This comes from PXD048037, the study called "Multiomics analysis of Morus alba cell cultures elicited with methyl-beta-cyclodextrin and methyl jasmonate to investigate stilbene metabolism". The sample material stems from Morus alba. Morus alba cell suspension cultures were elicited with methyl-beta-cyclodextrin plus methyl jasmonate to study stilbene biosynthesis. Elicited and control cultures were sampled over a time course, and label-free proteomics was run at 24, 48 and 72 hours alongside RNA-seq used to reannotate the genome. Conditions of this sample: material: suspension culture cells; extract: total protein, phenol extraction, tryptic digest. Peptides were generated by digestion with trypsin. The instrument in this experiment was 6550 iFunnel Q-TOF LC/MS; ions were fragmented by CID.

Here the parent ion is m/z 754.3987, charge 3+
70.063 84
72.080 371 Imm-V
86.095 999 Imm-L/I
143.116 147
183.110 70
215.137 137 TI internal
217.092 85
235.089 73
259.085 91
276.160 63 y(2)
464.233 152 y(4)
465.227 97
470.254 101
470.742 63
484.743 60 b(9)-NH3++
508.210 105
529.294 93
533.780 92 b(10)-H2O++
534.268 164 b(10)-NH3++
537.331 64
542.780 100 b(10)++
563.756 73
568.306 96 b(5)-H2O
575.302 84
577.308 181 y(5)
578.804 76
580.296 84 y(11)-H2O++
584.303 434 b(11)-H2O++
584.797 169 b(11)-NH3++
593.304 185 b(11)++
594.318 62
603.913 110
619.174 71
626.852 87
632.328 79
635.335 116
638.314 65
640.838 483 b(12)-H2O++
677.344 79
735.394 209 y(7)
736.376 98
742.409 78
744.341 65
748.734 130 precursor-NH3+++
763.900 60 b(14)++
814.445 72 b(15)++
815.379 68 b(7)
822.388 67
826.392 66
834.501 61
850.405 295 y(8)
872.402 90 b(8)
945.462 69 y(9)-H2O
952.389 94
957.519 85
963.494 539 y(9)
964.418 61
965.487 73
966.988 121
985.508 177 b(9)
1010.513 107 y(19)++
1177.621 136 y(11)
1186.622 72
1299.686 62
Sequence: IQTDKDNGIVTIIDTGIGMTR
Estimated probability: 99%
Modifications: none
Formula: C95H165N27O34S
Matched intensity: 66%
Bond coverage: 13 of 20
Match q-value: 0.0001
From protein: Heat shock protein 90 (L484_020019, W9SBQ7)
Order not fixed by the main ion series: I1-Q2, T3-N7, G18-M19, T20-R21